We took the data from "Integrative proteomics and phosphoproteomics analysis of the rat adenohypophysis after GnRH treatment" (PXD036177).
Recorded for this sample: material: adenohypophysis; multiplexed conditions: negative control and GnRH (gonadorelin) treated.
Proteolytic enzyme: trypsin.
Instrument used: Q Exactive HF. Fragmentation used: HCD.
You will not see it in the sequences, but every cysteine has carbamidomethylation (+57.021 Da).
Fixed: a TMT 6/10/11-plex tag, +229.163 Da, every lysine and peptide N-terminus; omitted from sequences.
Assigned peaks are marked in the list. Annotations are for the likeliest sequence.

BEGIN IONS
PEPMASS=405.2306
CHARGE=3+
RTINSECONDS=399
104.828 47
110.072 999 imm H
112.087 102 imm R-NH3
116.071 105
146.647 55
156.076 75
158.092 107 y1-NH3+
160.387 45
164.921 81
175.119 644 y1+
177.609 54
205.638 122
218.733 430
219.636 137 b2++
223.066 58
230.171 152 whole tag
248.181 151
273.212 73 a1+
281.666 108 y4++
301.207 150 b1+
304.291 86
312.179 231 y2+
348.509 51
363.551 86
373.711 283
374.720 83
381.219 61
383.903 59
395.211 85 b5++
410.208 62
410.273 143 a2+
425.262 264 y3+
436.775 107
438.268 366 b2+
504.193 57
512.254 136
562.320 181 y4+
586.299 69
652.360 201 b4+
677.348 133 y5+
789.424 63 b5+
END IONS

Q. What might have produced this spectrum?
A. AHVDHLHR
P(correct): 99%

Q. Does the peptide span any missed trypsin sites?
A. Zero.

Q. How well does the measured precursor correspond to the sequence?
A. Taking 405.2299 as the calculated m/z, the error equals +1.7 ppm.

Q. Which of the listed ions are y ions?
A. y1, y2, y3, y4 and y5.